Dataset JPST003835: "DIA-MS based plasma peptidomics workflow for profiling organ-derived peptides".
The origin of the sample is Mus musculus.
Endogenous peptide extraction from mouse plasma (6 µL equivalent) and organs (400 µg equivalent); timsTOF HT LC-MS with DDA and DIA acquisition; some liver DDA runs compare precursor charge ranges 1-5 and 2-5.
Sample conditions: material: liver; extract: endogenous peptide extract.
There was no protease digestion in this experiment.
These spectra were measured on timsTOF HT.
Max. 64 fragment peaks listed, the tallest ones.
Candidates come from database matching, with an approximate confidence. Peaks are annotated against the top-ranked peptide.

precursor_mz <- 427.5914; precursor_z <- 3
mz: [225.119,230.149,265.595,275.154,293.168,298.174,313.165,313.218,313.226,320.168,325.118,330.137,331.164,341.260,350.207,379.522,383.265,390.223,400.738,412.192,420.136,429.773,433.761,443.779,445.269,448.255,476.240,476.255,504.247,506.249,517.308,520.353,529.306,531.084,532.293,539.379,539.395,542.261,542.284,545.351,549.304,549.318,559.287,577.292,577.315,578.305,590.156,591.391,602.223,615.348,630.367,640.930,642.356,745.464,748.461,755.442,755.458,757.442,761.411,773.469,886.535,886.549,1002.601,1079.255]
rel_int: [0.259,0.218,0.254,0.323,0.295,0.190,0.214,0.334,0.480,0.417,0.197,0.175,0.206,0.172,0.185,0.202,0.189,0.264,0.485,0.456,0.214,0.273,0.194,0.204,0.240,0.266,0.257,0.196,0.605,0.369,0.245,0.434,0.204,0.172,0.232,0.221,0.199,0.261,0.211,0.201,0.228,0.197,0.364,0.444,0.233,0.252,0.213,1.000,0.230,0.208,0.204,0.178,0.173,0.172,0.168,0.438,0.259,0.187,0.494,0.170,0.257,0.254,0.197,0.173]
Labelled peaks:
520.353: y4
591.391: y5
230.149: b2
577.292: b5
761.411: b7
445.269: b8^2
1002.601: b9
517.308: y9-18^2
559.287: b5-18
549.304: a5
313.226: internal-LAK
476.255: internal-KPSY
Best hit: TKPSYLAKLIF, 99%
Modified residues: none
Share of listed intensity explained: 26%
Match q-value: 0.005
Protein: Ras GTPase-activating-like protein IQGAP2 (Iqgap2, Q3UQ44)
Residues: 894-904
Taxon: Mus musculus